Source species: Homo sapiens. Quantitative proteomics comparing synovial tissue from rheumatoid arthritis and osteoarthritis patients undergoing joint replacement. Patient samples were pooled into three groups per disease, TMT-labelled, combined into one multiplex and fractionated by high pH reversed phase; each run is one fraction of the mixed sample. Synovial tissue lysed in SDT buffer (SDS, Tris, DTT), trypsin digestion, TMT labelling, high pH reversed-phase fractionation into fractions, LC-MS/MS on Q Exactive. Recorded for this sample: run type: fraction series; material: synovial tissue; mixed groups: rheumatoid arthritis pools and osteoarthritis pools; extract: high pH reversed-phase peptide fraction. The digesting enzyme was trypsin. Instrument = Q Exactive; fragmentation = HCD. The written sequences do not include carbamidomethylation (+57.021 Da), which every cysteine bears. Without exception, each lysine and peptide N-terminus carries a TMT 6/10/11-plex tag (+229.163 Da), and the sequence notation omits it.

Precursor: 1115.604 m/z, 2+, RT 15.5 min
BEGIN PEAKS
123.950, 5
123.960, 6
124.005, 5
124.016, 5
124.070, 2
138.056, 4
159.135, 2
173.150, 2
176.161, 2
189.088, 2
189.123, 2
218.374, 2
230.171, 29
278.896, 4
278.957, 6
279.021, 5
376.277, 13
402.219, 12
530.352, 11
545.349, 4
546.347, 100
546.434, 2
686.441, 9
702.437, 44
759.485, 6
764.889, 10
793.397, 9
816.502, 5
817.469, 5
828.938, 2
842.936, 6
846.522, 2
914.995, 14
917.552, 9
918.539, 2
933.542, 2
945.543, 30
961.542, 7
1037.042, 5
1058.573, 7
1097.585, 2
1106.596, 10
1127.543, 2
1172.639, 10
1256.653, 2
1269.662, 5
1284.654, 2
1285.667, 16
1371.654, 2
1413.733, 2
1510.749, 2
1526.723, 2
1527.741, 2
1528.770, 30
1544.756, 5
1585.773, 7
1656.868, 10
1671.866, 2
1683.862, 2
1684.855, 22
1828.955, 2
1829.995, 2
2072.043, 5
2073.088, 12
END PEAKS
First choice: GDKGEP[+15.9949]GGP[+15.9949]GADGVP[+15.9949]GK, fair
Observed mass: 2229.193 Da
What each peak is:
* 230.171 = tag ion
* 376.277 = y1
* 402.219 = b2
* 546.347 = y3
* 702.437 = y5
* 759.485 = b3
* 764.889 = b12^2+
* 793.397 = b13^2+
* 816.502 = b4
* 817.469 = y6
* 842.936 = b14^2+
* 914.995 = y15^2+
* 917.552 = a5
* 945.543 = b5
* 1097.585 = b7-H2O
* 1106.596 = precursor-H2O^2+
* 1172.639 = b8
* 1285.667 = b9
* 1413.733 = b11
* 1510.749 = b12-H2O
* 1528.770 = b12
* 1585.773 = b13
* 1656.868 = a14
* 1684.855 = b14